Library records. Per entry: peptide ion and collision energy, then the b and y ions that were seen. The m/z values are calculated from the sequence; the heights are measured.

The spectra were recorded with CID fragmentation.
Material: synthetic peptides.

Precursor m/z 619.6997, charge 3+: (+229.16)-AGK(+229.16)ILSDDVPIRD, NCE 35
301.2073	0.010 <b1>,
358.2288	0.050 <b2>,
414.7890	0.030 <b4(2+)>,
415.2061	0.070 <y7(2+)>,
471.3311	0.050 <b5(2+)>,
500.2827	0.060 <y4>,
515.2642	0.040 <y9(2+)>,
572.3605	0.480 <b7(2+)>,
599.3511	0.620 <y5>,
629.8740	1.000 <b8(2+)>,
679.4082	0.190 <b9(2+)>,
714.3781	0.110 <y6>,
715.4867	0.120 <b3>,
727.9346	0.020 <b10(2+)>,
784.4766	0.050 <b11(2+)>,
829.4050	0.010 <y7>,
916.4371	0.020 <y8>,
1029.5211	0.020 <y9>

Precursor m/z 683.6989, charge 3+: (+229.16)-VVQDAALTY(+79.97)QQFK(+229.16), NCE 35
326.2050	0.020 <y3(2+)>,
329.2386	0.270 <b1>,
376.2757	0.440 <y1>,
390.2343	0.030 <y4(2+)>,
428.3070	0.030 <b2>,
511.7491	0.030 <y5(2+)>,
523.3442	0.360 <y2>,
556.3656	0.030 <b3>,
562.2729	0.160 <y6(2+)>,
618.8150	0.090 <y7(2+)>,
651.4027	0.340 <y3>,
654.3336	0.080 <y8(2+)>,
671.3926	0.170 <b4>,
742.4297	0.070 <b5>,
747.3656	0.020 <y10(2+)>,
779.4613	0.120 <y4>,
811.3948	0.050 <y11(2+)>,
813.4668	0.180 <b6>,
860.9291	1.000 <y12(2+)>,
926.5508	0.230 <b7>,
1022.4910	0.130 <y5>,
1027.5985	0.060 <b8>,
1123.5387	0.030 <y6>,
1270.6282	0.050 <b9>

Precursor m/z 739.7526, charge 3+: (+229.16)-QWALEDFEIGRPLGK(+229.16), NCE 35
322.2206	0.020 <y4(2+)>,
358.2288	0.100 <b1>,
376.2757	0.070 <y1>,
400.2712	0.010 <y5(2+)>,
428.7820	0.030 <y6(2+)>,
433.2972	0.050 <y2>,
485.3240	0.240 <y7(2+)>,
544.3081	0.060 <b2>,
546.3813	0.030 <y3>,
549.8453	0.010 <y8(2+)>,
615.3452	0.080 <b3>,
623.3795	1.000 <y9(2+)>,
643.4340	0.310 <y4>,
680.8929	0.170 <y10(2+)>,
728.4293	0.080 <b4>,
787.9119	0.160 <b11(2+)>,
799.5352	0.020 <y5>,
801.9563	0.100 <y12(2+)>,
837.4749	0.150 <y13(2+)>,
856.5566	0.030 <y6>,
857.4719	0.090 <b5>,
921.4910	0.020 <b14(2+)>,
930.5145	0.310 <y14(2+)>,
969.6407	0.010 <y7>,
972.4988	0.330 <b6>,
1119.5673	0.020 <b7>,
1245.7517	0.020 <y9>,
1248.6099	0.090 <b8>,
1361.6938	0.020 <b9>,
1418.7153	0.010 <b10>

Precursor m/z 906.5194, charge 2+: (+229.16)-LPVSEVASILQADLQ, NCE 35
343.2543	0.076 <b1>,
446.2245	0.019 <y4>,
539.3754	0.038 <b3>,
574.2831	0.038 <y5>,
626.4075	0.057 <b4>,
687.3672	0.773 <y6>,
755.4501	0.113 <b5>,
800.4512	0.038 <y7>,
854.5185	0.132 <b6>,
887.4833	0.057 <y8>,
925.5556	0.113 <b7>,
958.5204	0.057 <y9>,
1012.5876	0.038 <b8>,
1057.5887	0.019 <y10>,
1125.6716	1.000 <b9>,
1238.7557	0.076 <b10>,
1273.6635	0.038 <y12>,
1366.8143	0.019 <b11>,
1437.8514	0.019 <b12>,
1469.7845	0.038 <y14>

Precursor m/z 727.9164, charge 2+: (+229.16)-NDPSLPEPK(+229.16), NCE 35
344.2131	0.080 <b1>,
376.2757	0.040 <y1>,
459.2401	1.000 <b2>,
473.3285	0.580 <y2>,
556.2928	0.010 <b3>,
602.3711	0.010 <y3>,
643.3249	0.050 <b4>,
699.4238	0.390 <y4>,
756.4089	0.220 <b5>,
812.5079	0.050 <y5>,
853.4617	0.020 <b6>,
899.5400	0.020 <y6>,
982.5043	0.380 <b7>,
996.5927	0.990 <y7>,
1111.6196	0.030 <y8>

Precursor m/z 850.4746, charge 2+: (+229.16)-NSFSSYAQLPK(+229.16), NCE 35
344.2131	0.060 <b1>,
376.2757	0.160 <y1>,
431.2452	0.060 <b2>,
473.3285	1.000 <y2>,
474.7894	0.100 <y6(2+)>,
578.3136	0.100 <b3>,
586.4125	0.130 <y3>,
665.3456	0.090 <b4>,
714.4711	0.100 <y4>,
752.3776	0.130 <b5>,
785.5082	0.180 <y5>,
915.4410	0.190 <b6>,
948.5716	0.090 <y6>,
986.4781	0.220 <b7>,
1035.6036	0.110 <y7>,
1114.5366	0.560 <b8>,
1122.6356	0.130 <y8>,
1227.6207	0.730 <b9>,
1269.7041	0.050 <y9>,
1324.6735	0.010 <b10>,
1356.7361	0.070 <y10>

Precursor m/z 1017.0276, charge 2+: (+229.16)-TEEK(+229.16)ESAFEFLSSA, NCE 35
460.2605	0.030 <b2>,
524.2715	0.010 <y5>,
589.3031	0.040 <b3>,
617.3400	0.080 <b7(2+)>,
690.8742	0.120 <b8(2+)>,
755.3955	0.660 <b9(2+)>,
800.3825	0.010 <y7>,
828.9297	1.000 <b10(2+)>,
871.4196	0.110 <y8>,
885.4717	0.940 <b11(2+)>,
928.9877	0.220 <b12(2+)>,
946.5610	0.020 <b4>,
958.4517	0.050 <y9>,
972.5038	0.180 <b13(2+)>,
1075.6035	0.070 <b5>,
1162.6356	0.030 <b6>,
1233.6727	0.060 <b7>,
1380.7411	0.040 <b8>,
1444.7521	0.030 <y11>,
1509.7837	0.060 <b9>,
1573.7947	0.010 <y12>,
1656.8522	0.020 <b10>

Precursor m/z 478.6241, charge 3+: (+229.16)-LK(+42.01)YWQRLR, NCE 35
175.1190	0.340 <y1>,
222.6557	0.020 <y3(2+)>,
257.1835	0.110 <b2(2+)>,
286.6850	0.040 <y4(2+)>,
288.2030	0.150 <y2>,
338.7152	0.020 <b3(2+)>,
343.2543	0.110 <b1>,
379.7246	0.080 <y5(2+)>,
431.7549	0.410 <b4(2+)>,
444.3041	0.100 <y3>,
461.2563	0.160 <y6(2+)>,
495.7841	0.060 <b5(2+)>,
513.3598	0.860 <b2>,
546.3091	0.290 <y7(2+)>,
572.3627	0.090 <y4>,
573.8347	0.960 <b6(2+)>,
630.3767	0.620 <b7(2+)>,
676.4232	1.000 <b3>,
758.4420	0.040 <y5>,
862.5024	0.120 <b4>,
990.5610	0.050 <b5>

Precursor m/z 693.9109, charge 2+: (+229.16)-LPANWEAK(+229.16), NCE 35
343.2543	0.350 <b1>,
376.2757	0.060 <y1>,
447.3128	0.180 <y2>,
511.3441	0.030 <b3>,
522.7874	0.080 <y7(2+)>,
576.3555	0.100 <y3>,
625.3871	0.040 <b4>,
762.4348	0.080 <y4>,
811.4664	0.040 <b5>,
876.4777	0.070 <y5>,
940.5090	0.100 <b6>,
947.5148	0.030 <y6>,
1011.5461	0.040 <b7>,
1044.5675	1.000 <y7>

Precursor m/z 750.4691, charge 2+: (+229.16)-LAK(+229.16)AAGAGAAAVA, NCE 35
485.8261	0.010 <b6(2+)>,
521.3447	0.030 <b7(2+)>,
549.8554	0.050 <b8(2+)>,
585.3740	0.190 <b9(2+)>,
620.8925	0.440 <b10(2+)>,
656.4111	1.000 <b11(2+)>,
705.9453	0.760 <b12(2+)>,
842.5864	0.010 <b4>,
913.6235	0.020 <b5>,
970.6450	0.010 <b6>,
1041.6821	0.010 <b7>,
1169.7407	0.010 <b9>